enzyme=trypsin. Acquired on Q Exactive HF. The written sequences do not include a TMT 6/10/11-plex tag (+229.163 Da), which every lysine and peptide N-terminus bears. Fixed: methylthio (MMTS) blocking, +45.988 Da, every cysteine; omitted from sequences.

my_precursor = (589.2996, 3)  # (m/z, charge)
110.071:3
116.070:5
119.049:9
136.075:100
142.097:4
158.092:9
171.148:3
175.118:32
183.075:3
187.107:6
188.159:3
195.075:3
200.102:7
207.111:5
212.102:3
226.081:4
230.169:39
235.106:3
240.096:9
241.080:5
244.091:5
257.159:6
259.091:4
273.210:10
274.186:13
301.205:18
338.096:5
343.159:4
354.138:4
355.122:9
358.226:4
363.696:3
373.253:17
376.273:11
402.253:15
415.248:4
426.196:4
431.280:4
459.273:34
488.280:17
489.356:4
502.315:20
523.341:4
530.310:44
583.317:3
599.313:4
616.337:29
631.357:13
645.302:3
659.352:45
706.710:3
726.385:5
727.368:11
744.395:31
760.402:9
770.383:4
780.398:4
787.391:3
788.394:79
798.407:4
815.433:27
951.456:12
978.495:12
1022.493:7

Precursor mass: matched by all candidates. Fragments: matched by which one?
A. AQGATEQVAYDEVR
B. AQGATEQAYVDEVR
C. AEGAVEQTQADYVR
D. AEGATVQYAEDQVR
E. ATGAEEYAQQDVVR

ATGAEEYAQQDVVR, option E.

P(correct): 0.99
Ions assigned:
136.075 imm Y
788.394 b(6)
659.352 b(5)
530.310 b(4)
230.169 whole tag
459.273 b(3)
175.118 y(1)
744.395 y(6)
616.337 y(5)
815.433 y(7)
502.315 a(4)
301.205 b(1)
373.253 y(3)
488.280 y(4)
402.253 b(2)
274.186 y(2)
631.357 a(5)
951.456 b(7)
978.495 y(8)
727.368 y(6)-NH3
273.210 a(1)
760.402 a(6)
158.092 y(1)-NH3
200.102 internal-AQ
1022.493 b(8)
257.159 y(2)-NH3
241.080 internal-EE-H2O
207.111 internal-YA-CO
726.385 y(6)-H2O
244.091 internal-QD
343.159 internal-QDV
599.313 y(5)-NH3
431.280 a(3)
259.091 internal-EE
770.383 b(6)-H2O
798.407 y(7)-NH3
235.106 internal-YA
645.302 y(11)-H2O(2+)
363.696 y(6)-H2O(2+)